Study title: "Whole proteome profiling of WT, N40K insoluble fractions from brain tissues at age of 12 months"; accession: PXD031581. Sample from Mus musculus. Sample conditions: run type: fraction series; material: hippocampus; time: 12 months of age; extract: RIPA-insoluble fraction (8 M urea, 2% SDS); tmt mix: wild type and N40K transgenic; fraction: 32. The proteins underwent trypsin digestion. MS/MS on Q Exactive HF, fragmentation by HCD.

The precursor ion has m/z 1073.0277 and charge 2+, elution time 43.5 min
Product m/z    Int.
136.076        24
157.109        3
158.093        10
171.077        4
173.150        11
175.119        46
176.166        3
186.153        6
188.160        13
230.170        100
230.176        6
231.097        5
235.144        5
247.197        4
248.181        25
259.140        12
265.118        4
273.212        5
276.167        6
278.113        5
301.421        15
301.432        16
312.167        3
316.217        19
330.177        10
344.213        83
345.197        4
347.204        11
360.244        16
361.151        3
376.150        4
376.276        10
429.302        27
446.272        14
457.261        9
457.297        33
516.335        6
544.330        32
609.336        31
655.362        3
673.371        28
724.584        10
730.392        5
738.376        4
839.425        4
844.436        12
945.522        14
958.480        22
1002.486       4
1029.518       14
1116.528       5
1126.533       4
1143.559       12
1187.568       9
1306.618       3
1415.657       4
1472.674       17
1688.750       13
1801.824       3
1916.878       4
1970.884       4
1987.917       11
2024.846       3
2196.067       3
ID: [+229.1629]-NLSEGNNANYTEYVATR
Posterior probability: 99%
Chemical formula: C88[13C]4H142N25[15N]O33 | Monoisotopic mass: 2144.0337 Da | Error: +3.3 ppm | Explained intensity: 75% | Bonds covered: 16 of 16 | Protein match: Cyclin-dependent kinase-like 5 (Cdkl5, Q3UTQ8) | Position in protein: 159-175 | Species: Mus musculus | Residues whose order the peaks leave open: none
Peak labels:
* 136.08 = imm. Y
* 157.11 = y1-H2O
* 158.09 = y1-NH3
* 175.12 = y1
* 230.17 = whole tag
* 231.10 = int(TE)
* 259.14 = y2-NH3
* 265.12 = int(YT)
* 276.17 = y2
* 278.11 = int(NY)
* 316.22 = a1
* 330.18 = y3-NH3
* 344.21 = b1
* 347.20 = y3
* 429.30 = a2
* 446.27 = y4
* 457.30 = b2
* 516.34 = a3
* 544.33 = b3
* 609.34 = y5
* 655.36 = b4-H2O
* 673.37 = b4
* 730.39 = b5
* 738.38 = y6
* 839.43 = y7
* 844.44 = b6
* 958.48 = b7
* 1002.49 = y8
* 1029.52 = b8
* 1116.53 = y9
* 1126.53 = b9-NH3
* 1143.56 = b9
* 1187.57 = y10
* 1306.62 = b10
* 1415.66 = y12
* 1472.67 = y13
* 1688.75 = y15
* 1801.82 = y16